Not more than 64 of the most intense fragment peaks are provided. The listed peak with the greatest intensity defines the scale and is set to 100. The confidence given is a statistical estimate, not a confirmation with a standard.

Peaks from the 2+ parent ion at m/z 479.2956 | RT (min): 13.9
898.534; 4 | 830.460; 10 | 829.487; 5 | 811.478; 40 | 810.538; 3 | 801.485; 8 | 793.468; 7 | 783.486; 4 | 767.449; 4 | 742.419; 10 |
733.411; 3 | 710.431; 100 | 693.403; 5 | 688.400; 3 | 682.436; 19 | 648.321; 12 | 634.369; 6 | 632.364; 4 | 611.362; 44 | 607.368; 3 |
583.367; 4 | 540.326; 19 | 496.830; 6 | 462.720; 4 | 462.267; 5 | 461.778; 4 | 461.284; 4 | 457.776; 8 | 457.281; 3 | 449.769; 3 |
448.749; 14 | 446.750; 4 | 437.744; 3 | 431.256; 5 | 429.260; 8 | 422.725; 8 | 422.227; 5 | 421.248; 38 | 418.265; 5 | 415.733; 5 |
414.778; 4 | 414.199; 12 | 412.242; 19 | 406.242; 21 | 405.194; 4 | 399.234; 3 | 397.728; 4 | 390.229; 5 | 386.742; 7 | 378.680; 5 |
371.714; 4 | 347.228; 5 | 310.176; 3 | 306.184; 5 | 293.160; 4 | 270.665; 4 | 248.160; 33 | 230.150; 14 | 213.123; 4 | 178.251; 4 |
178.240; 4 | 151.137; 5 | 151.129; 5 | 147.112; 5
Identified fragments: y1 147.112, y2 248.160, y3 347.228, y4 418.265, y7 688.400, y8 801.485, b5 540.326, b5^2 270.665, b6 611.362, b6^2 306.184, b7 710.431, b8 811.478, b8^2 406.242, y2-H2O 230.150, b7-NH3 693.403, b8-H2O 793.468, b8-NH3^2 397.728, a6 583.367, a7 682.436, a8 783.486
Candidate peptides:
1. RIAAQAVTK	secure, 99%
Mods: none
Bonds covered: 6 of 8
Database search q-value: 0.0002
Precursor neutral mass: 956.577 Da
Order not shown by the fragments: A3-Q5

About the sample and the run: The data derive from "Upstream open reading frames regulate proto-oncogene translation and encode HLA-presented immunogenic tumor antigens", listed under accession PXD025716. The sample was prepared from Homo sapiens. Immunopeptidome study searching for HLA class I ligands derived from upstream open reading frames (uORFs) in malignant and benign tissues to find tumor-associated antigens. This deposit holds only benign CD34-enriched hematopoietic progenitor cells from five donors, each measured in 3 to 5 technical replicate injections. Sample conditions: material: CD34-enriched hematopoietic progenitor cells from mobilized blood; clinical group: benign (no hematological malignancy); extract: HLA class I peptides (W6/32 immunoaffinity); method: nano-LC-MS/MS, Orbitrap Fusion Lumos, CID, positive. The analysis was done without digesting the sample with a protease. Fragment ions were generated by CID.